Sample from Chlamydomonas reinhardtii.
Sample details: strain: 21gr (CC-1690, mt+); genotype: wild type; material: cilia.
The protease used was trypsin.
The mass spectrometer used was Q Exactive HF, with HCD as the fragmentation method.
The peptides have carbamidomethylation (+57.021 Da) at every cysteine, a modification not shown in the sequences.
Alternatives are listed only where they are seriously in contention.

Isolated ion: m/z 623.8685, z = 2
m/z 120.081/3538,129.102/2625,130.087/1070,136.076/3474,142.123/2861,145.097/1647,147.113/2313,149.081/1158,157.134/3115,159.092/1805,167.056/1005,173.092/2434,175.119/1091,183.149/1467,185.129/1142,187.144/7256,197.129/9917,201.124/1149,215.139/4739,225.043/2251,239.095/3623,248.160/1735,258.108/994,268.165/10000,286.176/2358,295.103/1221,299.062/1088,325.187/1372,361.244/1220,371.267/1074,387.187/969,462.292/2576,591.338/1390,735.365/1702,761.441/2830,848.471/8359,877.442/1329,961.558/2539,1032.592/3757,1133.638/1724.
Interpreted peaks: 129.102 [y1-H2O]; 130.087 [y1-NH3]; 145.097 [int. TA-CO]; 147.113 [y1]; 157.134 [int. AI-CO]; 173.092 [int. TA]; 185.129 [int. AI]; 187.144 [a2]; 197.129 [b2-H2O]; 201.124 [int. IS]; 215.139 [b2]; 248.160 [y2]; 268.165 [b3-H2O]; 286.176 [b3]; 361.244 [y3]; 387.187 [int. SGLE]; 462.292 [y4]; 591.338 [y5]; 761.441 [y7]; 848.471 [y8]; 961.558 [y9]; 1032.592 [y10]; 1133.638 [y11]
Putative IDs:
1) ITAISGLETLTK - 99%
Theoretical neutral mass: 1245.7180 Da
Precursor error: +3.5 ppm
Share of listed intensity explained: 71%
Bond coverage: 10 of 11
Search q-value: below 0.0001
Protein match: Dynein regulatory complex subunit 3 (DRC3, A8IVX2)
Location: 101-112
Species: Chlamydomonas reinhardtii
Neutral mass: 1245.722 Da